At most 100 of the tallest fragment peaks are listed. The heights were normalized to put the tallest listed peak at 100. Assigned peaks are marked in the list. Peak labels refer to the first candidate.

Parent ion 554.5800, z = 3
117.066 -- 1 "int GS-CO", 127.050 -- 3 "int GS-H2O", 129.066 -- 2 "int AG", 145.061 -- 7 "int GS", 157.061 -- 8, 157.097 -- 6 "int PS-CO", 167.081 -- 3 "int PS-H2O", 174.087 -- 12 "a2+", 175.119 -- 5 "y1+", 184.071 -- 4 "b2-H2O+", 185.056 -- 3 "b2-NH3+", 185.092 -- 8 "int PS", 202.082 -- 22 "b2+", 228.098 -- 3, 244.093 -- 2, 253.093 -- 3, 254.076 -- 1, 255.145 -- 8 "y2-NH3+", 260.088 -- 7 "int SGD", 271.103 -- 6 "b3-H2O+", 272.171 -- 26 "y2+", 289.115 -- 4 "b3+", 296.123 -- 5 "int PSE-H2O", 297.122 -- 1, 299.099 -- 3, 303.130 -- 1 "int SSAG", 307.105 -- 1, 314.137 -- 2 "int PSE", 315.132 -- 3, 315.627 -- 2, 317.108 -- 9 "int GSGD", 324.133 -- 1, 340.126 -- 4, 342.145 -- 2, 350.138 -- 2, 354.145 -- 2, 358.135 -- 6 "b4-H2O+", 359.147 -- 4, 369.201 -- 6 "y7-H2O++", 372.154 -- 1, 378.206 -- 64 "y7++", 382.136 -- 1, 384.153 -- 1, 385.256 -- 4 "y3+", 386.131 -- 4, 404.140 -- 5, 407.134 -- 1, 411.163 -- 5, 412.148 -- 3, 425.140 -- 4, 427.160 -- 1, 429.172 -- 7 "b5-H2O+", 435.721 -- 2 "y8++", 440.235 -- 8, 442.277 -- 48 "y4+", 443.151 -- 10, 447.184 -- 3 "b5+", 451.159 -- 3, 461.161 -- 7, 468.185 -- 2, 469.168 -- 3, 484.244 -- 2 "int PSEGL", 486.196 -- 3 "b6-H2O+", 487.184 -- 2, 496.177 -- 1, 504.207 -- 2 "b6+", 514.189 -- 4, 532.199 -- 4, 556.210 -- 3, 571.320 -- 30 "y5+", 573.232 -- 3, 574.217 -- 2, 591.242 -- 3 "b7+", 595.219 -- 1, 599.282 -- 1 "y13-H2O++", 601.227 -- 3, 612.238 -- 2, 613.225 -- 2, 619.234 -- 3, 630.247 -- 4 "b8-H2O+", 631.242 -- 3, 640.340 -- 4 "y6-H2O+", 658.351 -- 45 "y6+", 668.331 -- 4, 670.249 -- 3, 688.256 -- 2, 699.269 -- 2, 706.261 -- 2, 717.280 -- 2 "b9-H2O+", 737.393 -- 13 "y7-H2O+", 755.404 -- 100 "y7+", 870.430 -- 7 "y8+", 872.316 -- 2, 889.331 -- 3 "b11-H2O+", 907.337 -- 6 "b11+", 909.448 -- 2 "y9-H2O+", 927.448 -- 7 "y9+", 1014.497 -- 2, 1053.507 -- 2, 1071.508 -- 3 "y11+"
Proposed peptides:
1. NSSSAGSGSGDPSEGLPR	high, 90%
Elemental formula: C64H104N22O30; Theoretical neutral mass: 1660.7289 Da; Bonds covered: 14 of 17; From protein: DDB1- and CUL4-associated factor 11 (DCAF11, Q8TEB1); Position in protein: 5-22; Organism: Homo sapiens; Measured neutral mass: 1660.718 Da; Residues whose order the peaks leave open: N1-S2, S4-A5, G8-S9

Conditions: The analysed material came from Homo sapiens. The proteins were cleaved with trypsin. Acquired with HCD fragmentation.